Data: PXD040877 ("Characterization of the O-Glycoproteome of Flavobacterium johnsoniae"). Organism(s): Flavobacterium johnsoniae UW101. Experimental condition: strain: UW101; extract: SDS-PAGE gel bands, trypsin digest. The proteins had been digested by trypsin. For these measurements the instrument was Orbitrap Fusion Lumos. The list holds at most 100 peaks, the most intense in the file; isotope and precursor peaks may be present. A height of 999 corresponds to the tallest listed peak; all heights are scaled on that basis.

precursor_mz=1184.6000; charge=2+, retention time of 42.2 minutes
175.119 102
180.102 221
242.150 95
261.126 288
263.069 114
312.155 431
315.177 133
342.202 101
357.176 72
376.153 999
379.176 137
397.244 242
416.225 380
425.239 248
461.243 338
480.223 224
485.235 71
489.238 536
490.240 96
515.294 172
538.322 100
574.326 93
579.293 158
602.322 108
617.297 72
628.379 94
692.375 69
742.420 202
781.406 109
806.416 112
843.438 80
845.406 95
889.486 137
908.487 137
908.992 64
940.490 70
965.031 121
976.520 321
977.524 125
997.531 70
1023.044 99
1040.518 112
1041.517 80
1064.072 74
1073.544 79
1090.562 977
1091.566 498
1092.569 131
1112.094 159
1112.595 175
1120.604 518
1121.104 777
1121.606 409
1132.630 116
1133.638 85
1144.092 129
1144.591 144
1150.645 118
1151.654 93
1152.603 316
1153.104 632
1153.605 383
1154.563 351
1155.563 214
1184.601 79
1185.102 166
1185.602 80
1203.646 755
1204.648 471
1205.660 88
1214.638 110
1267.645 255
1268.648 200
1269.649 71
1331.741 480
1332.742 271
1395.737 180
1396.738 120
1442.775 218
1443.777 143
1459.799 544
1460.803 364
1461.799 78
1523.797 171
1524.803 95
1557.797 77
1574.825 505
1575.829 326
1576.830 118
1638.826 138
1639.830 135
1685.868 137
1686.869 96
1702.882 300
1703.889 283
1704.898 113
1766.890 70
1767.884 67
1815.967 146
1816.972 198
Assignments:
- y1, 175.119
- b2, 261.126
- b3-CH4SO, 312.155
- y3-CH4SO, 315.177
- DIL internal, 342.202
- LQD internal, 357.176
- b3, 376.153
- y3, 379.176
- y4-CH4SO, 416.225
- b4-CH4SO, 425.239
- a4, 461.243
- y4, 480.223
- LQDQ internal, 485.235
- b4, 489.238
- b4 isotope, 490.240
- y5-CH4SO, 515.294
- b5-CH4SO, 538.322
- a5, 574.326
- y5, 579.293
- b5, 602.322
- y6-CH4SO, 628.379
- y6, 692.375
- y7-CH4SO, 742.420
- b7-CH4SO, 781.406
- y7, 806.416
- b7, 845.406
- y8-CH4SO, 889.486
- y16-CH4SO 2+, 908.487
- y16-CH4SO 2+ isotope, 908.992
- y16 2+, 940.490
- y9-CH4SO, 976.520
- y9-CH4SO isotope, 977.524
- y9, 1040.518
- y9 isotope, 1041.517
- y10-CH4SO, 1090.562
- y10-CH4SO isotope, 1091.566
- y10-CH4SO 2nd isotope, 1092.569
- b10-CH4SO, 1150.645
- b10-CH4SO isotope, 1151.654
- p-CH4SO 2+, 1152.603
- p-CH4SO 2+ isotope, 1153.104
- p-CH4SO 2+ 2nd isotope, 1153.605
- y10, 1154.563
- y10 isotope, 1155.563
- p 2+, 1184.601
- p 2+ isotope, 1185.102
- p 2+ 2nd isotope, 1185.602
- y11-CH4SO, 1203.646
- y11-CH4SO isotope, 1204.648
- y11-CH4SO 2nd isotope, 1205.660
- b10, 1214.638
- y11, 1267.645
- y11 isotope, 1268.648
- y11 2nd isotope, 1269.649
- y12-CH4SO, 1331.741
- y12-CH4SO isotope, 1332.742
- y12, 1395.737
- y12 isotope, 1396.738
- y13-CH4SO, 1459.799
- y13-CH4SO isotope, 1460.803
- y13-CH4SO 2nd isotope, 1461.799
- y13, 1523.797
- y13 isotope, 1524.803
- y14-CH4SO, 1574.825
- y14-CH4SO isotope, 1575.829
- y14-CH4SO 2nd isotope, 1576.830
- y14, 1638.826
- y14 isotope, 1639.830
- y15-CH4SO, 1702.882
- y15-CH4SO isotope, 1703.889
- y15-CH4SO 2nd isotope, 1704.898
- y15, 1766.890
- y15 isotope, 1767.884
- y16-CH4SO, 1815.967
- y16-CH4SO isotope, 1816.972
Matches:
1. IM[Oxidation]DILQDQKINSFNLVTGM[Oxidation]R (secure)
Elemental formula: C101H170N28O33S2
Monoisotopic mass: 2367.1927 Da
Precursor error: -3.0 ppm
Intensity explained: 79%
Bonds covered: 16 of 19
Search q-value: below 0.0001
Organism: Flavobacterium johnsoniae
Precursor neutral mass: 2367.185 Da